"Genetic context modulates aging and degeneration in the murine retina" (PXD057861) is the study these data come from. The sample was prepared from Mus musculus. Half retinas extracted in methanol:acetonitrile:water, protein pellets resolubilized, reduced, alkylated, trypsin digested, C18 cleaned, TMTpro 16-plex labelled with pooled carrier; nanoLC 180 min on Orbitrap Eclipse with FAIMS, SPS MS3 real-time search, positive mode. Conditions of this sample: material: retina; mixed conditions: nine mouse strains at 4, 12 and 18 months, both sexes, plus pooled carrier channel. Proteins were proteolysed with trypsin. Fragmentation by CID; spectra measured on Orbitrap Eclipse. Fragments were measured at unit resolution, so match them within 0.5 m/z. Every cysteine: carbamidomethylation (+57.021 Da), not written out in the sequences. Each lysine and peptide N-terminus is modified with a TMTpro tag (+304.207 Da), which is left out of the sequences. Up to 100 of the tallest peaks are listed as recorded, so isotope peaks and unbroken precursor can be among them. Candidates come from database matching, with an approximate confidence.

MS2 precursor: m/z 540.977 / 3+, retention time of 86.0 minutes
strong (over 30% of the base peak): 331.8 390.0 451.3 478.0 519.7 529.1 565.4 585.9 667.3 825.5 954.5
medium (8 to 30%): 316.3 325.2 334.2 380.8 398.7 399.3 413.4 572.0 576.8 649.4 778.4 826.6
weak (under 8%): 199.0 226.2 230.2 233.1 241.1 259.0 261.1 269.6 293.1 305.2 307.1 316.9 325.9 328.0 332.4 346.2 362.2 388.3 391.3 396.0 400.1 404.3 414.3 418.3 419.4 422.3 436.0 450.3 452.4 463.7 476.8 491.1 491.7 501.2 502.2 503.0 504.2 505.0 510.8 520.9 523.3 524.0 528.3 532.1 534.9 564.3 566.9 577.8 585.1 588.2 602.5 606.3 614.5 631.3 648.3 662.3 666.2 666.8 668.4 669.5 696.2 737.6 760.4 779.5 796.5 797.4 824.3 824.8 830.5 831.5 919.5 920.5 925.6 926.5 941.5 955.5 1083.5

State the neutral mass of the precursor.
1619.909 Da, found by subtracting 1.00728 from the m/z and multiplying the difference by 3.

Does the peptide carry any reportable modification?
No modification to report.

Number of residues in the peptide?
Its length is 8 residues.

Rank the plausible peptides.
LFPYEESK [99%]

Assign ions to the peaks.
[(226.2, "y1^2+"), (331.8, "b3^2+"), (334.2, "y3^2+"), (398.7, "y4^2+"), (413.4, "b4^2+"), (418.3, "b1"), (419.4, "b1 13C"), (451.3, "y1"), (452.4, "y1 13C"), (478.0, "b5^2+"), (529.1, "y6^2+"), (565.4, "b2"), (576.8, "b7-18^2+"), (585.9, "b7^2+"), (602.5, "y7^2+"), (649.4, "y3-18"), (667.3, "y3"), (668.4, "y3 13C"), (778.4, "y4-18"), (779.5, "y4-18 13C"), (796.5, "y4"), (797.4, "y4 13C"), (825.5, "b4"), (826.6, "b4 13C"), (954.5, "b5"), (955.5, "b5 13C")]

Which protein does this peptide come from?
Hepatoma-derived growth factor (Hdgf, P51859), residues 63 to 70; it is shared, with other genes numbering 1.

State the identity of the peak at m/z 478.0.
Peak m/z 478.0 -> b5^2+: the first 5 residues (LFPYE), charge 2+.

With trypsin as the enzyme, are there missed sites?
No, none.